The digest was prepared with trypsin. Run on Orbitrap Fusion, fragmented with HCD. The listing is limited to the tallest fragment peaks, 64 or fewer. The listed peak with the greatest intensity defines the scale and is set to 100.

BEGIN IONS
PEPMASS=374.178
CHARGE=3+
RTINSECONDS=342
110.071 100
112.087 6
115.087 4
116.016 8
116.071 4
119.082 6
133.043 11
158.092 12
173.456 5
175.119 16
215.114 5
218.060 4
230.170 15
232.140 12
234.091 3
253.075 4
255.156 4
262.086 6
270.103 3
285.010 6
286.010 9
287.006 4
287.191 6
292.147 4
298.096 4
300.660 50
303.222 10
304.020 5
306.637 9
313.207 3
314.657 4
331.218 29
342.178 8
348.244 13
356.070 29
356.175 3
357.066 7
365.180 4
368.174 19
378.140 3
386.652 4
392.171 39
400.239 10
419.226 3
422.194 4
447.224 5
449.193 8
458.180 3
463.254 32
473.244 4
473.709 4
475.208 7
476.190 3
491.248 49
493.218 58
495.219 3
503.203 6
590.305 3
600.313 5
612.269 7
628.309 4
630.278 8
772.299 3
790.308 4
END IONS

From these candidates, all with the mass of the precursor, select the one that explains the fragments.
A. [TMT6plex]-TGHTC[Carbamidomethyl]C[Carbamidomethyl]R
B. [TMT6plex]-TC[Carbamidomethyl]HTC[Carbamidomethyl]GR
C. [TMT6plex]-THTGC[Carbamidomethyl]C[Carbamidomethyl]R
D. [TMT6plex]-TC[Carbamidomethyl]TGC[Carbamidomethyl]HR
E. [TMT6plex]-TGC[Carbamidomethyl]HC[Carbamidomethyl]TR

B
The matched b and y ions number 4 for A, 12 for B, 4 for C, 6 for D and 4 for E.

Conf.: 99%
Fragment annotation:
immonium H	110.071
immonium R-NH3	112.087
immonium C(cam)	133.043
y1-NH3	158.092
y1	175.119
y2-NH3	215.114
internal-C[Carbamidomethyl]G	218.060
tag ion	230.170
y2	232.140
internal-TC[Carbamidomethyl]-CO	234.091
internal-TC[Carbamidomethyl]	262.086
internal-C[Carbamidomethyl]H-CO	270.103
internal-C[Carbamidomethyl]H	298.096
a1	303.222
y5-H2O++	306.637
b3++	314.657
b1	331.218
b4-H2O++	356.175
b4++	365.180
prec-H2O+++	368.174
y6-H2O++	386.652
y3	392.171
a2	463.254
b6++	473.709
y4-H2O	475.208
y4-NH3	476.190
b2	491.248
y4	493.218
a3	600.313
y5-H2O	612.269
b3	628.309
y5	630.278
y6-H2O	772.299
y6	790.308